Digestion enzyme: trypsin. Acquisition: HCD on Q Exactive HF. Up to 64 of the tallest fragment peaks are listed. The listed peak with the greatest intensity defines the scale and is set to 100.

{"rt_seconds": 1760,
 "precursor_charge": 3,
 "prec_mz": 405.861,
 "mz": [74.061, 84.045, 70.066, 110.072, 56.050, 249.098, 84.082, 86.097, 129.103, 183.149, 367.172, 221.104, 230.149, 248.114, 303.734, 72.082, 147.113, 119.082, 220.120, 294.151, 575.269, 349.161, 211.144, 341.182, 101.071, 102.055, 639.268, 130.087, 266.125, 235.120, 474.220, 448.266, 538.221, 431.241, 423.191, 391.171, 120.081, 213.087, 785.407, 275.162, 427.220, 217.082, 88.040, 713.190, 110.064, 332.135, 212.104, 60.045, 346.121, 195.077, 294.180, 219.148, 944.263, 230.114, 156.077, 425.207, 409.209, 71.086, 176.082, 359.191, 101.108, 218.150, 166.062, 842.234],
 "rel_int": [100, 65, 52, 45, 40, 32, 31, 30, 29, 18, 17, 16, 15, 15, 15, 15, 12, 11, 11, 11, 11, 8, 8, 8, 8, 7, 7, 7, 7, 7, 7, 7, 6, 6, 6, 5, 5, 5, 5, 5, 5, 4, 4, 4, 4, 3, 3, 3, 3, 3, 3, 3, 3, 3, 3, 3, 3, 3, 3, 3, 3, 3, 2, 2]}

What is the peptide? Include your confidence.
TQHPLTDEM[Oxidation]K, 0.99

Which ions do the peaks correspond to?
{"70.066": "imm(P)", "74.061": "y1^2+", "84.045": "imm(E-18)", "84.082": "imm(K-17)", "86.097": "imm(L/I)", "88.040": "imm(D)", "101.071": "imm(Q)", "101.108": "imm(K)", "102.055": "imm(E)", "110.072": "imm(H)", "129.103": "y1-18", "130.087": "y1-17", "147.113": "y1", "212.104": "b2-18", "213.087": "b2-17", "230.114": "b2", "230.149": "y2-64", "294.151": "y2", "349.161": "b3-18", "367.172": "b3", "423.191": "y3", "425.207": "y7^2+", "427.220": "int PLTD", "474.220": "y4-64", "538.221": "y4", "575.269": "y5-64", "639.268": "y5", "785.407": "y7-64"}

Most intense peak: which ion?
m/z 74.061 is labelled y1^2+, which refers to the last residue (K), charge 2+.

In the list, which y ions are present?
y1, y2, y3, y4, y5 and y7.

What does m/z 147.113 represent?
m/z 147.113, ion y1, the last residue (K), charge 1+.

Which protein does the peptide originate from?
CTP synthase (pyrG, A0A3F3H0R7), residues 217 to 226.